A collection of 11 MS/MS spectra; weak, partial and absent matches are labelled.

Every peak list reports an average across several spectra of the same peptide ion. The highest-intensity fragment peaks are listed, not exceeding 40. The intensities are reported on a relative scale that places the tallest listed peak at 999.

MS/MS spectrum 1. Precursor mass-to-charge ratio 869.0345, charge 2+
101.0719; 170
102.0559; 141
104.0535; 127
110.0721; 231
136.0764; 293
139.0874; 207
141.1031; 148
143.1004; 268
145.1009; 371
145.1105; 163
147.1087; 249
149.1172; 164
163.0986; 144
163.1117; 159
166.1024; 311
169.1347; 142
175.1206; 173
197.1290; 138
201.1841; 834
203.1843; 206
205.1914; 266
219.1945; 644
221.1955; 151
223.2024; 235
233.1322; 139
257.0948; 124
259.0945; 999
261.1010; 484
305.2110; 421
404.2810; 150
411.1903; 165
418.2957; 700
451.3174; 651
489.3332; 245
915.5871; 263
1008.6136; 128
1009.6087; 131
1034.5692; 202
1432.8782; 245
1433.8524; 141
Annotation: 451.3174 [y1 +K[iTRAQ8plex]]; 418.2957 [b1 +[iTRAQ8plex]-L]; 489.3332 [b2 +A]; 915.5871 [b6]; 102.0559 [immonium E]; 305.2110 [tag ion]
Shortlist: {"[iTRAQ8plex]-LAELLALEEK[iTRAQ8plex]": "highly likely"}
Chemical formula: C65[13C]14H137N17[15N]2O23
Intensity explained: 22%

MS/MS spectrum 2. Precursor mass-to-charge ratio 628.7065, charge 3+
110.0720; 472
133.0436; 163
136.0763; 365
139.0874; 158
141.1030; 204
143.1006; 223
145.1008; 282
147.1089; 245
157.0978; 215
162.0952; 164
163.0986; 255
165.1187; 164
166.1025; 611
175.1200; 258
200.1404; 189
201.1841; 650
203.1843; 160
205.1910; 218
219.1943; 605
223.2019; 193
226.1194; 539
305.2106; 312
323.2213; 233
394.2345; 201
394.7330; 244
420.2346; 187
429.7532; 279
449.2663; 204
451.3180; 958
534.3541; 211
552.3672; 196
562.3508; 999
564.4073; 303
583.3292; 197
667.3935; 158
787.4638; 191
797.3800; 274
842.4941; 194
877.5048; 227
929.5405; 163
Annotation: 451.3180 [y1 +K[iTRAQ8plex]]; 564.4073 [y2 +I]; 842.4941 [y4 +N[Deamidated]Y]; 449.2663 [b2 +[iTRAQ8plex]-SG]; 562.3508 [b3 +L]; 787.4638 [b5 +PQ]; 929.5405 [b7 +AA]; 534.3541 [a3]; 136.0763 [immonium Y]; 305.2106 [tag ion]
Shortlist: {"[iTRAQ8plex]-SGLPQAALN[Deamidated]YIK[iTRAQ8plex]": "almost certain"}
Chemical formula: C72[13C]14H142N20[15N]2O24
Intensity explained: 32%

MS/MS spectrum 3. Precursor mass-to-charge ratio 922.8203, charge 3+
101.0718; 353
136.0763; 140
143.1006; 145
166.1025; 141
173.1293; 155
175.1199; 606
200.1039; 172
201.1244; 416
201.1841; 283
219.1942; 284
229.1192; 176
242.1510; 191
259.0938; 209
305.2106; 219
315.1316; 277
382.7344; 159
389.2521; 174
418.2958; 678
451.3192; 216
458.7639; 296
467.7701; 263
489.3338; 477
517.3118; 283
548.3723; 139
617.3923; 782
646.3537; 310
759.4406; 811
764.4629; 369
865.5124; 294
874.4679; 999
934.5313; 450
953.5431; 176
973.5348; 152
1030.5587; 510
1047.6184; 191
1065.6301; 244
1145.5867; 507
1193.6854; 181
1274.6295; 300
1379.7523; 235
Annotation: 175.1199 [y1 +R]; 389.2521 [y3 +TI]; 517.3118 [y4 +Q]; 646.3537 [y5 +E]; 759.4406 [y6 +L]; 874.4679 [y7 +N[Deamidated]]; 973.5348 [y8 +V]; 1030.5587 [y9 +G]; 1145.5867 [y10 +N[Deamidated]]; 1274.6295 [y11 +E]; 418.2958 [b1 +[iTRAQ8plex]-L]; 489.3338 [b2 +A]; 617.3923 [b3 +Q]; 764.4629 [b4 +F]; 865.5124 [b5 +T]; 1065.6301 [b7 +SL]; 1193.6854 [b8 +Q]; 1379.7523 [b10 +AD]; 934.5313 [b6-H2O]; 1047.6184 [b7-H2O]; 173.1293 [internal SL-CO]; 200.1039 [internal AQ]; 201.1244 [internal SL]; 229.1192 [internal DL]; 242.1510 [internal LQ]; 315.1316 [internal QAD]; 101.0718 [immonium Q]; 305.2106 [tag ion]
Shortlist: {"[iTRAQ8plex]-LAQFTSLQADLEN[Deamidated]GVN[Deamidated]LEQTIR": "almost certain"}
Chemical formula: C113[13C]7H196N31[15N]O42
Intensity explained: 81%

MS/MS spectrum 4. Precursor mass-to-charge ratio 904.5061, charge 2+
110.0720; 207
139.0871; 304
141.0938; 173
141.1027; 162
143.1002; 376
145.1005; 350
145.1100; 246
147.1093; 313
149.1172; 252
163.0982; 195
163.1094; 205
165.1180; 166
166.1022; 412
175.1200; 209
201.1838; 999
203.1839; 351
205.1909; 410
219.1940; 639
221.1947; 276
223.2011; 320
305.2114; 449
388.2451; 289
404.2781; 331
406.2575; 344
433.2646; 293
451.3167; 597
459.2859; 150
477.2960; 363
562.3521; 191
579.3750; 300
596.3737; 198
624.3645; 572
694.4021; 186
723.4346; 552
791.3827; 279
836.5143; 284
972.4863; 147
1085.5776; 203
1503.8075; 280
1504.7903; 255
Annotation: 451.3167 [y1 +K[iTRAQ8plex]]; 579.3750 [y2 +Q]; 694.4021 [y3 +D]; 972.4863 [y5 +YD]; 1085.5776 [y6 +L]; 406.2575 [b1 +[iTRAQ8plex]-T]; 477.2960 [b2 +A]; 624.3645 [b3 +F]; 723.4346 [b4 +V]; 836.5143 [b5 +L]; 562.3521 [y2-NH3]; 459.2859 [b2-H2O]; 596.3737 [a3]; 305.2114 [tag ion]
Shortlist: {"[iTRAQ8plex]-TAFVLYDDQK[iTRAQ8plex]": "almost certain"}
Chemical formula: C69[13C]14H130N18[15N]2O24
Intensity explained: 35%

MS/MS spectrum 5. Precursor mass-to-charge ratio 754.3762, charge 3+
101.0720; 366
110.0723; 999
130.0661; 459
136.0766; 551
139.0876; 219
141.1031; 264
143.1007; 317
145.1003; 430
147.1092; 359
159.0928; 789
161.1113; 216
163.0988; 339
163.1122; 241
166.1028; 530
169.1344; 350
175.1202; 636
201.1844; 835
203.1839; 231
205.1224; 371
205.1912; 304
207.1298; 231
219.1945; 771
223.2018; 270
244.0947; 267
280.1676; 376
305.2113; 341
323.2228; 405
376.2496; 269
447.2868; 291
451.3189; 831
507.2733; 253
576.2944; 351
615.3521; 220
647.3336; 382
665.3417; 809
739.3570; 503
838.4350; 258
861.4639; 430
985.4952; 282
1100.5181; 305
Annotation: 175.1202 [y1 +R]; 576.2944 [y4 +SWQ]; 739.3570 [y5 +Y]; 838.4350 [y6 +V]; 985.4952 [y7 +F]; 1100.5181 [y8 +D]; 507.2733 [b2 +[iTRAQ8plex]-SD]; 665.3417 [b4 +GT]; 861.4639 [b6 +PV]; 647.3336 [b4-H2O]; 101.0720 [immonium Q]; 136.0766 [immonium Y]; 159.0928 [immonium W]; 305.2113 [tag ion]
Shortlist: {"[iTRAQ8plex]-SDGTPVTAQDFVYSWQR": "almost certain"}
Chemical formula: C94[13C]7H149N26[15N]O32
Intensity explained: 38%

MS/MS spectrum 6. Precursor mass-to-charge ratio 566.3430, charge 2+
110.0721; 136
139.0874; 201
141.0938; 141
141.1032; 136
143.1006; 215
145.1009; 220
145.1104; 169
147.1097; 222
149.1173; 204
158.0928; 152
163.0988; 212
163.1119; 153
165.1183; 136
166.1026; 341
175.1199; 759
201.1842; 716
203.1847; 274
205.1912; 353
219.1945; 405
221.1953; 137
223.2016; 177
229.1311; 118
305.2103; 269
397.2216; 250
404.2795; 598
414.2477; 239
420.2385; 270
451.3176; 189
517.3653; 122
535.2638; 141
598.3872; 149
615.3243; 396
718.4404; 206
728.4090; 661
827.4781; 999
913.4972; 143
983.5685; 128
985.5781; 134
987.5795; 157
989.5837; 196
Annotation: 175.1199 [y1 +R]; 414.2477 [y4 +PAA]; 615.3243 [y6 +SN]; 728.4090 [y7 +I]; 404.2795 [b1 +[iTRAQ8plex]-V]; 517.3653 [b2 +I]; 718.4404 [b4 +SN]; 158.0928 [y1-NH3]; 229.1311 [y2-NH3]; 397.2216 [y4-NH3]; 305.2103 [tag ion]
Shortlist: {"[iTRAQ8plex]-VISNPAAR": "almost certain"}
Chemical formula: C42[13C]7H86N15[15N]O14
Intensity explained: 35%

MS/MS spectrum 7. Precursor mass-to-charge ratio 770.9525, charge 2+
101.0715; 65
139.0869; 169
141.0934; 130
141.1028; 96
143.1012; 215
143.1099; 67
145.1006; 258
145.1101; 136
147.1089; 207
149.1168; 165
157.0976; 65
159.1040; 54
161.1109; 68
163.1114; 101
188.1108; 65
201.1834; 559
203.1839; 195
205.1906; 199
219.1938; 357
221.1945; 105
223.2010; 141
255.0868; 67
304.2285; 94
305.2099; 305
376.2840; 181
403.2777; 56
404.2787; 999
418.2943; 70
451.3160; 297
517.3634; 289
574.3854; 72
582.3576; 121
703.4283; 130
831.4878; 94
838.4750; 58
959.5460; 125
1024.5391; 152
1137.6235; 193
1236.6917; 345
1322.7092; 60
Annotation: 451.3160 [y1 +K[iTRAQ8plex]]; 582.3576 [y2 +M]; 838.4750 [y4 +QQ]; 1024.5391 [y6 +GE]; 1137.6235 [y7 +I]; 404.2787 [b1 +[iTRAQ8plex]-V]; 517.3634 [b2 +I]; 574.3854 [b3 +G]; 703.4283 [b4 +E]; 831.4878 [b5 +Q]; 959.5460 [b6 +Q]; 376.2840 [a1]; 101.0715 [immonium Q]; 305.2099 [tag ion]
Shortlist: {"[iTRAQ8plex]-VIGEQQMK[iTRAQ8plex]": "almost certain"}
Chemical formula: C53[13C]14H117N17[15N]2O19S
Intensity explained: 43%

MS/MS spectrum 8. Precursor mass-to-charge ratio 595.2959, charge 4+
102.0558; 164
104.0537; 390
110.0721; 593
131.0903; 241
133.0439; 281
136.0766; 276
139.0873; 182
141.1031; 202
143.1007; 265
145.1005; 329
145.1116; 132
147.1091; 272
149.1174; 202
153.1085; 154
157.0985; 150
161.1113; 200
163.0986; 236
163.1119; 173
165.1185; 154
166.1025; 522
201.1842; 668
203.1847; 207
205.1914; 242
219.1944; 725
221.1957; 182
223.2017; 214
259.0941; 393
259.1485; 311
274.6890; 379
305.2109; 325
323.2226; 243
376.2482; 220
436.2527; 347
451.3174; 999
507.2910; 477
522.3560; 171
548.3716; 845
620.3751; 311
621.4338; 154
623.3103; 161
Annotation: 451.3174 [y1 +K[iTRAQ8plex]]; 548.3716 [y2 +P]; 274.6890 [y2 2+]; 436.2527 [b1 +[iTRAQ8plex]-M]; 507.2910 [b2 +A]; 620.3751 [b3 +I]; 104.0537 [immonium M]; 133.0439 [immonium C(cam)]; 305.2109 [tag ion]
Shortlist: {"[iTRAQ8plex]-MAIC[Carbamidomethyl]GSC[Carbamidomethyl]GMMVN[Deamidated]NVPK[iTRAQ8plex]": "about even", "[iTRAQ8plex]-MAIC[Carbamidomethyl]GSC[Carbamidomethyl]GMMVNN[Deamidated]VPK[iTRAQ8plex]": "about even"}
The fragments leave the site open.

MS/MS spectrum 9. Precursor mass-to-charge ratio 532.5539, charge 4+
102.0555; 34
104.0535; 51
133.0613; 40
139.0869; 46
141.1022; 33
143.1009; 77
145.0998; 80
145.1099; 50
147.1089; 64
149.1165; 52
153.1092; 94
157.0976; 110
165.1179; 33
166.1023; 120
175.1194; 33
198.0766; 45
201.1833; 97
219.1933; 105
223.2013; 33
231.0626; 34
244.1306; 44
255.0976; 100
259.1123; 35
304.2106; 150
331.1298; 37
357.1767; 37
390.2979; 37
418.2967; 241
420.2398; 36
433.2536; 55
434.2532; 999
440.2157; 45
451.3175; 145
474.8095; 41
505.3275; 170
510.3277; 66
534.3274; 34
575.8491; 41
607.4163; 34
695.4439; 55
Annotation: 175.1194 [y1 +R]; 607.4163 [y2 +K[iTRAQ8plex]]; 304.2106 [y2 2+]; 474.8095 [y5 2+ +IID]; 510.3277 [y6 2+ +A]; 575.8491 [y7 2+ +M]; 418.2967 [b1 +[iTRAQ8plex]-L]; 390.2979 [a1]; 104.0535 [immonium M]
Shortlist: {"[iTRAQ8plex]-LLN[Deamidated]DTDMAIIDK[iTRAQ8plex]R": "almost certain"}
Chemical formula: C78[13C]14H159N23[15N]2O29S
Intensity explained: 19%

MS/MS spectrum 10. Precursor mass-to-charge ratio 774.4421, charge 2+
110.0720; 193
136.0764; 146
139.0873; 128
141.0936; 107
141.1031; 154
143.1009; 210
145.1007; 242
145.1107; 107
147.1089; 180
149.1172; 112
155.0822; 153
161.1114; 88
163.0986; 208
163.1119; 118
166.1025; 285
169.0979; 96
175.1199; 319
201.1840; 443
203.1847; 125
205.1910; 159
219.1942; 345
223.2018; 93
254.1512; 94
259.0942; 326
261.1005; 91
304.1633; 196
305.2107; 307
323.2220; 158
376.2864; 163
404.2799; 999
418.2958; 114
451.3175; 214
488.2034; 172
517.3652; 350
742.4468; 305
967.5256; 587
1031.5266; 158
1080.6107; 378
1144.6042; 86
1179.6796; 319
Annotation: 175.1199 [y1 +R]; 304.1633 [y2 +E]; 1031.5266 [y9]; 1144.6042 [y10 +L]; 404.2799 [b1 +[iTRAQ8plex]-V]; 517.3652 [b2 +L]; 967.5256 [y9-CH4SO]; 1080.6107 [y10-CH4SO]; 376.2864 [a1]; 742.4468 [prec-CH4SO 2+]; 305.2107 [tag ion]
Shortlist: {"[iTRAQ8plex]-VLPAVAM[Oxidation]LEER": "highly likely"}
Chemical formula: C61[13C]7H118N17[15N]O20S
Intensity explained: 43%

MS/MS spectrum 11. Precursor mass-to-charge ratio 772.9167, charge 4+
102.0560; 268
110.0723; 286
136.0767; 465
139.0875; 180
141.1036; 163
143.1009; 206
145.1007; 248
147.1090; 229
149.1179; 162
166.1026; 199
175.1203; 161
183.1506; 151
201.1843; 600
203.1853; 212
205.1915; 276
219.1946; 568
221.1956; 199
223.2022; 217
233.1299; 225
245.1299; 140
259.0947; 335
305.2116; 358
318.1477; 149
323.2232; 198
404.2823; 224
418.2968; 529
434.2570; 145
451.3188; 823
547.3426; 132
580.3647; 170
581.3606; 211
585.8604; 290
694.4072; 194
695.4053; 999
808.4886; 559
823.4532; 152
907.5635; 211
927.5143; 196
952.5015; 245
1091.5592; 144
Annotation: 451.3188 [y1 +K[iTRAQ8plex]]; 580.3647 [y2 +E]; 1091.5592 [y17 2+]; 418.2968 [b1 +[iTRAQ8plex]-L]; 581.3606 [b2 +Y]; 695.4053 [b3 +N]; 808.4886 [b4 +I]; 907.5635 [b5 +V]; 952.5015 [y15-H2O 2+]; 318.1477 [internal PYG]; 102.0560 [immonium E]; 110.0723 [immonium H]; 136.0767 [immonium Y]; 305.2116 [tag ion]
Shortlist: {"[iTRAQ8plex]-LYNIVPYGIDATGHIDYADLEK[iTRAQ8plex]": "highly likely"}
Chemical formula: C128[13C]14H218N32[15N]2O42
Intensity explained: 47%

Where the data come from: The biological material was derived from Escherichia coli. Fragmentation type: HCD.